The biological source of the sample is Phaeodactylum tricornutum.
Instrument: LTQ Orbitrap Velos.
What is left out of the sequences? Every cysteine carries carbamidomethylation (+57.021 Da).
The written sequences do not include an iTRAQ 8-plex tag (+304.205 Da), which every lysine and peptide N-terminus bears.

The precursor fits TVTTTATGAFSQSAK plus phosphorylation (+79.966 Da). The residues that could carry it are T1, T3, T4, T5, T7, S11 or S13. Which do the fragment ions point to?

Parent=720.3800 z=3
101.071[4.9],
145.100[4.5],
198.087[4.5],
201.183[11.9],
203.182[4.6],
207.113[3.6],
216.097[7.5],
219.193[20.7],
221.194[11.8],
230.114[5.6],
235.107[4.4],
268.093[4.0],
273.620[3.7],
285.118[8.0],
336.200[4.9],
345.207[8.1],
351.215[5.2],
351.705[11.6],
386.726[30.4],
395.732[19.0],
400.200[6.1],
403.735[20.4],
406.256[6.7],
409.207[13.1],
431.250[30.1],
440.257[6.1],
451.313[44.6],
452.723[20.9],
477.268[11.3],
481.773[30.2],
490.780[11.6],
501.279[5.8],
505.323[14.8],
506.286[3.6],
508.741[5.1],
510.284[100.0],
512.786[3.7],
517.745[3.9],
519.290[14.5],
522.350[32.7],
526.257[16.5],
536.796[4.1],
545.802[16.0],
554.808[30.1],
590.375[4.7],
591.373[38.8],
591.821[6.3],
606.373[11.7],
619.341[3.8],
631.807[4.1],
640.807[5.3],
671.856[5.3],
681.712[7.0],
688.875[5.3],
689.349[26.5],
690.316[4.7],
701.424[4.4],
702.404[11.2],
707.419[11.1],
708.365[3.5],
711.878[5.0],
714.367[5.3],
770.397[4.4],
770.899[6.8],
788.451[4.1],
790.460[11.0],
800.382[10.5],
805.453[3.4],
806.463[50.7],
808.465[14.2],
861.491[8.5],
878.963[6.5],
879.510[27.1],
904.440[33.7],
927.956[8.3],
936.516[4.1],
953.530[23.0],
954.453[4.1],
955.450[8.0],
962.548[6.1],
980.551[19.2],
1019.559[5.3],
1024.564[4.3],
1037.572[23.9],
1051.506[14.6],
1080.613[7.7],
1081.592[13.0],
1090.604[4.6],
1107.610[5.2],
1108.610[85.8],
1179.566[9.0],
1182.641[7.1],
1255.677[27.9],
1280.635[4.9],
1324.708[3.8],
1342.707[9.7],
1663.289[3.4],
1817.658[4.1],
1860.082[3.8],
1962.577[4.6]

The assignment to S13 agrees with y4 2+ at 409.207, y3 at 689.349 and b11 at 1342.707, while the assignment to S11 does not. Judged by y5 at 904.440, b9 at 1108.610 and b10 at 1255.677, the fit is to S13 and not to T7. y5 at 904.440, b9 at 1108.610 and b10 at 1255.677 can be explained by S13 but not by T5. The location is S13: TVTTTATGAFSQS(+79.97)AK.

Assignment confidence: very strong, 99%
Matched peaks:
- 451.313: y1 +K
- 522.350: y2 +A
- 689.349: y3 +S(+79.97)
- 409.207: y4 2+ +Q
- 904.440: y5 +S
- 452.723: y5 2+
- 1051.506: y6 +F
- 526.257: y6 2+
- 1179.566: y8 +GA
- 640.807: y9 2+ +T
- 406.256: b1 +T
- 505.323: b2 +V
- 606.373: b3 +T
- 707.419: b4 +T
- 808.465: b5 +T
- 879.510: b6 +A
- 980.551: b7 +T
- 1037.572: b8 +G
- 1108.610: b9 +A
- 1255.677: b10 +F
- 1342.707: b11 +S
- 591.373: y3-H3PO4
- 800.382: y4-NH3
- 400.200: y4-H2O 2+
- 806.463: y5-H3PO4
- 403.735: y5-H3PO4 2+
- 953.530: y6-H3PO4
- 477.268: y6-H3PO4 2+
- 517.745: y6-NH3 2+
- 1024.564: y7-H3PO4
- 512.786: y7-H3PO4 2+
- 1081.592: y8-H3PO4
- 1182.641: y9-H3PO4
- 591.821: y9-H3PO4 2+
- 631.807: y9-H2O 2+
- 790.460: b5-H2O
- 861.491: b6-H2O
- 962.548: b7-H2O
- 1019.559: b8-H2O
- 1090.604: b9-H2O
- 1324.708: b11-H2O
- 1080.613: a9
- 714.367: precursor-H2O 3+
- 198.087: SQ-H2O internal
- 207.113: FS-CO internal
- 216.097: SQ internal
- 230.114: ATG internal
- 235.107: FS internal
- 101.071: imm. Q